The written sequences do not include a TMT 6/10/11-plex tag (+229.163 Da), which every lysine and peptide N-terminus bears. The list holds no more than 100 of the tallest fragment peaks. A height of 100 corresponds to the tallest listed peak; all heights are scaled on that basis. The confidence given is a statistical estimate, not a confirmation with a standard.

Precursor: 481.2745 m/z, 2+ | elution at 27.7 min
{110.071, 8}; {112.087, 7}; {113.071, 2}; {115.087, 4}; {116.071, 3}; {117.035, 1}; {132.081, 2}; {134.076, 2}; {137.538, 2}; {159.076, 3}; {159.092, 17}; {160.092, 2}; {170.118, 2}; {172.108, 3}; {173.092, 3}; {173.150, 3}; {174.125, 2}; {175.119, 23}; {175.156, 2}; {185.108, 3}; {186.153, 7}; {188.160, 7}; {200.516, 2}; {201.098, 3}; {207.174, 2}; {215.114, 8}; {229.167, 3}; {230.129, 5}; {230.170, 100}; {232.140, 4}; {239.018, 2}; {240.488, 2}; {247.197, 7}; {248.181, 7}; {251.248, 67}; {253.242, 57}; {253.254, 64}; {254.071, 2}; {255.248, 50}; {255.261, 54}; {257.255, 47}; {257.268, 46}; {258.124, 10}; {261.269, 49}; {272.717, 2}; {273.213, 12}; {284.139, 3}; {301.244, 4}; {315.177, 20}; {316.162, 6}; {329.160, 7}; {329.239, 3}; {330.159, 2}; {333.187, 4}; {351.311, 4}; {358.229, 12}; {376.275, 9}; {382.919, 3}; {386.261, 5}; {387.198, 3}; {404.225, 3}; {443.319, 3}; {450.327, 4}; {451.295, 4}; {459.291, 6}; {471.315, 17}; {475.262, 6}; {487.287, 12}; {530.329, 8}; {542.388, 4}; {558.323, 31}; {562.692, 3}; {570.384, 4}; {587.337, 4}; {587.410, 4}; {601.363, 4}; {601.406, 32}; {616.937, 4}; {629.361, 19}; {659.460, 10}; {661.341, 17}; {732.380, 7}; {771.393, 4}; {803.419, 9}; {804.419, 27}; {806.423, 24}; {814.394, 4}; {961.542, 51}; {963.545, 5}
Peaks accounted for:
175.119  y(1)
232.140  y(2)
333.187  y(3)
404.225  y(4)
475.262  y(5)
661.341  y(6)
487.287  b(2)
558.323  b(3)
629.361  b(4)
215.114  y(2)-NH3
315.177  y(3)-H2O
316.162  y(3)-NH3
387.198  y(4)-NH3
273.213  a(1)
459.291  a(2)
530.329  a(3)
601.363  a(4)
961.542  precursor
112.087  imm. R-NH3
159.092  imm. W
230.170  tag ion
Likeliest peptide: AWAATGR
Confidence: high
Mods: only the fixed ones
Calculated mass: 960.5344 Da
Error: +0.0 ppm
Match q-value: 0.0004
From protein: Alpha-galactosidase (KIW84_052758, A0A9D4WSZ9)
Taxon: Pisum sativum
Order not fixed by the main ion series: none

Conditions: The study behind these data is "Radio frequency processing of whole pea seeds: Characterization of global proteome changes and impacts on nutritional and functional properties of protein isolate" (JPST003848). Derived from Lathyrus oleraceus subsp. oleraceus. Sample details: material: seed protein isolate. Protease: trypsin. Source instrument: Q Exactive.